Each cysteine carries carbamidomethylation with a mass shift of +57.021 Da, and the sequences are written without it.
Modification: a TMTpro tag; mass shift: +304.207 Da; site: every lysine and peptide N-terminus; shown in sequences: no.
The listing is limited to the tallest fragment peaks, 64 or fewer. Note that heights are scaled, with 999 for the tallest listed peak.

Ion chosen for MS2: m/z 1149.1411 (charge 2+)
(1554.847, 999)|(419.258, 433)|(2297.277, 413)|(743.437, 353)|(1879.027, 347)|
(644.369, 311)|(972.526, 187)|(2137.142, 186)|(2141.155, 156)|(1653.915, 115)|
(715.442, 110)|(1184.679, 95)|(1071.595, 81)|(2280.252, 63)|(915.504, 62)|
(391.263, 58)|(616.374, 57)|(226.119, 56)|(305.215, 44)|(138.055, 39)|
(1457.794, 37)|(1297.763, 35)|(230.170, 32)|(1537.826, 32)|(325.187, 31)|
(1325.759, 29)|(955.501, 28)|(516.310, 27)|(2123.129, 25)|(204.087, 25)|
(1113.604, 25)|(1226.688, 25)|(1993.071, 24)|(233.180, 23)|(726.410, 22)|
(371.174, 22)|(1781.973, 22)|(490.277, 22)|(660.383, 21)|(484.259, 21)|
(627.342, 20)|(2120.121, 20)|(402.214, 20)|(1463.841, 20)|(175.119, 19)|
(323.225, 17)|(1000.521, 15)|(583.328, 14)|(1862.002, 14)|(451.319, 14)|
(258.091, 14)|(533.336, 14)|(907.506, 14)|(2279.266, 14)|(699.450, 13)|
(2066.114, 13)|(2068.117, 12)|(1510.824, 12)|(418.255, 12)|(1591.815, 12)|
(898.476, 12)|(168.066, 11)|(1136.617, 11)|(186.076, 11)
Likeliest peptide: NPQVPCILVGPGTGIAPFR (almost certain, 99%)
Calculated mass: 2296.2686 Da
Matched intensity: 77%
Peak annotations:
(1554.847, 999) y15|(419.258, 433) b1|(2297.277, 413) precursor|(743.437, 353) b4|(1879.027, 347) unassigned|
(644.369, 311) b3|(972.526, 187) y10|(2137.142, 186) unassigned|(2141.155, 156) unassigned|(1653.915, 115) y16|
(715.442, 110) a4|(1184.679, 95) y12|(1071.595, 81) y11|(2280.252, 63) unassigned|(915.504, 62) y9|
(391.263, 58) a1|(616.374, 57) a3|(226.119, 56) int. PQ|(305.215, 44) tag ion|(138.055, 39) unassigned|
(1457.794, 37) y14|(1297.763, 35) y13|(230.170, 32) unassigned|(1537.826, 32) y15-17|(325.187, 31) int. PQV|
(1325.759, 29) b9|(955.501, 28) y10-17|(516.310, 27) b2|(2123.129, 25) unassigned|(204.087, 25) unassigned|
(1113.604, 25) b7|(1226.688, 25) b8|(1993.071, 24) unassigned|(233.180, 23) unassigned|(726.410, 22) b4-17|
(371.174, 22) int. PCI|(1781.973, 22) y17|(490.277, 22) y4|(660.383, 21) y6|(484.259, 21) int. PCIL|
(627.342, 20) b3-17|(2120.121, 20) unassigned|(402.214, 20) y3-17|(1463.841, 20) unassigned|(175.119, 19) y1|
(323.225, 17) unassigned|(1000.521, 15) b6|(583.328, 14) int. PCILV|(1862.002, 14) b16-17|(451.319, 14) unassigned|
(258.091, 14) int. PC|(533.336, 14) unassigned|(907.506, 14) unassigned|(2279.266, 14) unassigned|(699.450, 13) unassigned|
(2066.114, 13) unassigned|(2068.117, 12) unassigned|(1510.824, 12) unassigned|(418.255, 12) unassigned|(1591.815, 12) unassigned|
(898.476, 12) y9-17|(168.066, 11) unassigned|(1136.617, 11) unassigned|(186.076, 11) unassigned

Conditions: Sample origin: Rattus norvegicus. Sample conditions: material: hippocampus; time: aged (70 weeks old at start); tmt mix: ethanol gavage and water gavage rats; fraction: 15. Proteolysis: trypsin. Spectra were acquired on Q Exactive HF.